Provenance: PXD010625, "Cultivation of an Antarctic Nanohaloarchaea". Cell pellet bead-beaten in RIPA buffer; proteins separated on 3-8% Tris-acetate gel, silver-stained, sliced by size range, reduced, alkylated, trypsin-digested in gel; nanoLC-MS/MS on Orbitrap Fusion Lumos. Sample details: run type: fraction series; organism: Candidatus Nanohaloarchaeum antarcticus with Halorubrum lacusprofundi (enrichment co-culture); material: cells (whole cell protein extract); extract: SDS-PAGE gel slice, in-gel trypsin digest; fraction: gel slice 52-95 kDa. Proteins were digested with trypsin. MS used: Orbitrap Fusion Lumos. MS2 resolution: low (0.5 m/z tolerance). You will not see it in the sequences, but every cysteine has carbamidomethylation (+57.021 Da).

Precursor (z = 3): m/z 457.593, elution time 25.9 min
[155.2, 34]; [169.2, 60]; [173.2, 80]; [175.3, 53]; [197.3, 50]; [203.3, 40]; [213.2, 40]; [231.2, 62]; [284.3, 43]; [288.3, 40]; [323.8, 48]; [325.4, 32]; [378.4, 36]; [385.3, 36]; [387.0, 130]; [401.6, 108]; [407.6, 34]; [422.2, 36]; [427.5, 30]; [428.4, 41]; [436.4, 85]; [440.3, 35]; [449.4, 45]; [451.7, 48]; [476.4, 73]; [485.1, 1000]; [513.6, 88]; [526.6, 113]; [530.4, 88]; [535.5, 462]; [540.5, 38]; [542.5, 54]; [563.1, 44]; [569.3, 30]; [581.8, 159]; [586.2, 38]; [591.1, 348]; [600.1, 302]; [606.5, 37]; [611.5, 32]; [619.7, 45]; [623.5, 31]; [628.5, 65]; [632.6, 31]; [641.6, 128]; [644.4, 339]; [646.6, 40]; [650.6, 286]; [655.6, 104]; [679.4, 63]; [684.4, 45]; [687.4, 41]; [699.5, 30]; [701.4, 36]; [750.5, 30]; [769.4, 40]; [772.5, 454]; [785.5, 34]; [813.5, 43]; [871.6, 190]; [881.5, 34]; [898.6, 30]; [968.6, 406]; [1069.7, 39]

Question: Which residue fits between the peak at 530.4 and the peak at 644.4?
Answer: Difference 114.0, in line with asparagine (N) (residue mass 114.0).

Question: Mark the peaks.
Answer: 175.3 y(1)+, 288.3 y(2)+, 530.4 y(4)+, 644.4 y(5)+, 772.5 y(6)+, 387.0 y(6)++, 871.6 y(7)+, 436.4 y(7)++, 968.6 y(8)+, 485.1 y(8)++, 1069.7 y(9)+, 535.5 y(9)++, 600.1 y(10)++, 650.6 y(11)++, 173.2 b(2)+, 542.5 b(10)++, 526.6 y(9)-H2O++, 591.1 y(10)-H2O++, 641.6 y(11)-H2O++, 155.2 b(2)-H2O+

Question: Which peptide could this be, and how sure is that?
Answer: ATETPVKNELIR
Estimated confidence: 99%